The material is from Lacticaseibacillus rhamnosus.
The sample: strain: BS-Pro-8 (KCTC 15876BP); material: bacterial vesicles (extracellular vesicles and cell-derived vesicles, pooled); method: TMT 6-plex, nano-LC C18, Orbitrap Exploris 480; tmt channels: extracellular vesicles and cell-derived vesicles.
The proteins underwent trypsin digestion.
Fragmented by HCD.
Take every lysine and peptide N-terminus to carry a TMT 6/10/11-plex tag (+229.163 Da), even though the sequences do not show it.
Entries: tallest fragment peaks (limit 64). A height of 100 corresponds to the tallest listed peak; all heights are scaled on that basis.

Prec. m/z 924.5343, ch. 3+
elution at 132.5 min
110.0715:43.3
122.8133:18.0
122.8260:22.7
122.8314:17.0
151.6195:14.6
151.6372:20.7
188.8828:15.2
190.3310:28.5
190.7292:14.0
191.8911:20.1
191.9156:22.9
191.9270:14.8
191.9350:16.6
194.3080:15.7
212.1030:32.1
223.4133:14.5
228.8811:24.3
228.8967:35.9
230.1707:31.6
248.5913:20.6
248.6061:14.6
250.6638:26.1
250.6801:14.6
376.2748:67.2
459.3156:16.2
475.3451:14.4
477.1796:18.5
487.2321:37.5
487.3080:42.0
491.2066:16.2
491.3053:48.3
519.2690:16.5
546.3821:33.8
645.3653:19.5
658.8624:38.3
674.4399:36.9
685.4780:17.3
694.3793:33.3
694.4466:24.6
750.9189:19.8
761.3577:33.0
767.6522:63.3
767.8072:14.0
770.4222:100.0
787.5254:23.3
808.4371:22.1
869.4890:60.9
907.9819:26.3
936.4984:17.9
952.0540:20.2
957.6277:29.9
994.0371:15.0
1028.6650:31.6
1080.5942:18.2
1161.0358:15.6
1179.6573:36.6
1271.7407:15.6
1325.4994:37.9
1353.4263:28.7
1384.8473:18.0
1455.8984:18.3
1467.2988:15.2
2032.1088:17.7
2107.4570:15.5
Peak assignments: 376.2748 y1 +K; 475.3451 y2 +V; 546.3821 y3 +A; 674.4399 y4 +Q; 787.5254 y5 +I; 957.6277 y7 +GL; 1028.6650 y8 +A; 1271.7407 y10 +DQ; 1384.8473 y11 +L; 952.0540 y16^2; 487.3080 b3 +SGL; 770.4222 b6 +PAD; 869.4890 b7 +V; 1080.5942 b9 +PN; 1179.6573 b10 +V; 658.8624 b11^2 +H; 694.3793 b12^2 +A; 750.9189 b13^2 +L; 808.4371 b14^2 +D; 907.9819 b16^2 +QA; 936.4984 b17^2 +G; 459.3156 a3; 212.1030 internal PN; 519.2690 internal PNVHA; 110.0715 imm. H; 230.1707 intact tag
Match: SGLPADVPNVHALDQAGLIQAVK - very high, 99%
Modifications: only the fixed ones; Calculated mass: 2770.5747 Da; Intensity explained: 50%; Measured neutral mass: 2770.581 Da; Residues the ladder does not order: S1-L3, P4-D6, P8-N9